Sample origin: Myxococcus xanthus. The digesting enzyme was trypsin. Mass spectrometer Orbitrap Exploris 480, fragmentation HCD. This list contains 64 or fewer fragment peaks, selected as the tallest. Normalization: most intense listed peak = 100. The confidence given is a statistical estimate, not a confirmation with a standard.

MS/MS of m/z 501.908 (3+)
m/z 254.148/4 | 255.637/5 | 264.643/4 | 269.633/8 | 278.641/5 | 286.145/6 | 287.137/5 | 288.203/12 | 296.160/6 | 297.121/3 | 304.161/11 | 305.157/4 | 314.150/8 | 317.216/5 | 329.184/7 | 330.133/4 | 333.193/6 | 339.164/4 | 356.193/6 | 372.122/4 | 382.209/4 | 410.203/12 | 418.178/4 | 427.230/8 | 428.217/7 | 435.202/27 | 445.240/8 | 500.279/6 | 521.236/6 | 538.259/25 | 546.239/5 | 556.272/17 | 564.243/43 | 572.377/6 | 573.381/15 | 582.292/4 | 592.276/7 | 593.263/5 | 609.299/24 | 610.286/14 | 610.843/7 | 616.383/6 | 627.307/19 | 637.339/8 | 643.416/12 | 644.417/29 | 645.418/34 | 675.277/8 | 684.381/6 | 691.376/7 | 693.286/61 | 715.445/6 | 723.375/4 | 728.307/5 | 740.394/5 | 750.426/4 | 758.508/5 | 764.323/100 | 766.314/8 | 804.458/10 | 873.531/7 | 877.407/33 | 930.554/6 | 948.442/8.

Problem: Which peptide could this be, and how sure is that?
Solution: EALNQALAEEMER
Confidence: 99%
Could also be: nothing close

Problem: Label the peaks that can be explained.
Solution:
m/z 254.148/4 unassigned | 255.637/5 unassigned | 264.643/4 unassigned | 269.633/8 unassigned | 278.641/5 unassigned | 286.145/6 unassigned | 287.137/5 y(2)-NH3+ | 288.203/12 unassigned | 296.160/6 b(3)-H2O+ | 297.121/3 unassigned | 304.161/11 y(2)+ | 305.157/4 unassigned | 314.150/8 unassigned | 317.216/5 unassigned | 329.184/7 unassigned | 330.133/4 unassigned | 333.193/6 unassigned | 339.164/4 unassigned | 356.193/6 int(LNQ) | 372.122/4 unassigned | 382.209/4 unassigned | 410.203/12 b(4)-H2O+ | 418.178/4 y(3)-NH3+ | 427.230/8 int(ALNQ) | 428.217/7 b(4)+ | 435.202/27 y(3)+ | 445.240/8 unassigned | 500.279/6 unassigned | 521.236/6 unassigned | 538.259/25 b(5)-H2O+ | 546.239/5 y(4)-H2O+ | 556.272/17 b(5)+ | 564.243/43 y(4)+ | 572.377/6 unassigned | 573.381/15 unassigned | 582.292/4 unassigned | 592.276/7 unassigned | 593.263/5 unassigned | 609.299/24 b(6)-H2O+ | 610.286/14 b(6)-NH3+ | 610.843/7 unassigned | 616.383/6 unassigned | 627.307/19 b(6)+ | 637.339/8 unassigned | 643.416/12 unassigned | 644.417/29 unassigned | 645.418/34 unassigned | 675.277/8 y(5)-H2O+ | 684.381/6 unassigned | 691.376/7 unassigned | 693.286/61 y(5)+ | 715.445/6 unassigned | 723.375/4 unassigned | 728.307/5 unassigned | 740.394/5 b(7)+ | 750.426/4 unassigned | 758.508/5 unassigned | 764.323/100 y(6)+ | 766.314/8 unassigned | 804.458/10 unassigned | 873.531/7 unassigned | 877.407/33 y(7)+ | 930.554/6 unassigned | 948.442/8 y(8)+.

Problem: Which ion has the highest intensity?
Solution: The signal at m/z 764.323 is annotated y(6)+: the last 6 residues (AEEMER), charge 1+.

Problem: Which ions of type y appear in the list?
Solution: y2, y3, y4, y5, y6, y7 and y8.